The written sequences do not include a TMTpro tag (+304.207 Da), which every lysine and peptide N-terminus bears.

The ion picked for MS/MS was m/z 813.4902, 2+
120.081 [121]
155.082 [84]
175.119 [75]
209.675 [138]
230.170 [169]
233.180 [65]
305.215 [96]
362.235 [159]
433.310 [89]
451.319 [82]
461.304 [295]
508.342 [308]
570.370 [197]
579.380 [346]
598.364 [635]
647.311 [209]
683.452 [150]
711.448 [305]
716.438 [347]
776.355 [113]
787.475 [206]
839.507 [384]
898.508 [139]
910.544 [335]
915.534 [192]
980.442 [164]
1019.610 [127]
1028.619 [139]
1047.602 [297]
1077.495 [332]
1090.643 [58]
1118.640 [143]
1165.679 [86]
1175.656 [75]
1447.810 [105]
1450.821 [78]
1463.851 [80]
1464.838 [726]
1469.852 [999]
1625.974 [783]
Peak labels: 451.319 is y1+ +K, 508.342 is y2+ +G, 579.380 is y3+ +A, 716.438 is y4+ +H, 787.475 is y5+ +A, 915.534 is y6+ +Q, 1028.619 is y7+ +I, 1165.679 is y8+ +H, 362.235 is b1+ +G, 461.304 is b2+ +V, 598.364 is b3+ +H, 711.448 is b4+ +I, 839.507 is b5+ +Q, 910.544 is b6+ +A, 1047.602 is b7+ +H, 1118.640 is b8+ +A, 1175.656 is b9+ +G, 898.508 is y6-NH3+, 433.310 is a2+, 570.370 is a3+, 683.452 is a4+, 1019.610 is a7+, 1090.643 is a8+, 1625.974 is p+, 305.215 is tag ion
Best hit: GVHIQAHAGK (confident, 99%)
Modified residues: only the fixed ones; Elemental formula: C60[13C]14H122N18[15N]4O18; Monoisotopic mass: 1624.9659 Da; Precursor mass error: -0.0 ppm; Matched intensity: 63%; Bonds covered: 9 of 9; Observed mass: 1624.966 Da; Order not fixed by the main ion series: none

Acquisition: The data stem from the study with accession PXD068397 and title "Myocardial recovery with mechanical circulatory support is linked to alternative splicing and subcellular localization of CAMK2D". Sampled organism(s): Homo sapiens. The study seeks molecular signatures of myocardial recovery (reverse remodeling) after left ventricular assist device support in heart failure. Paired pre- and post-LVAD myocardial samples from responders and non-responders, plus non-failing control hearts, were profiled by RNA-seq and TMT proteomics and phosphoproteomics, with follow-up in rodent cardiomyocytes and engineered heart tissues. The digest was prepared with trypsin. The instrument was Q Exactive HF-X. Where isotope peaks gave a fragment's charge, it was converted to its singly charged m/z.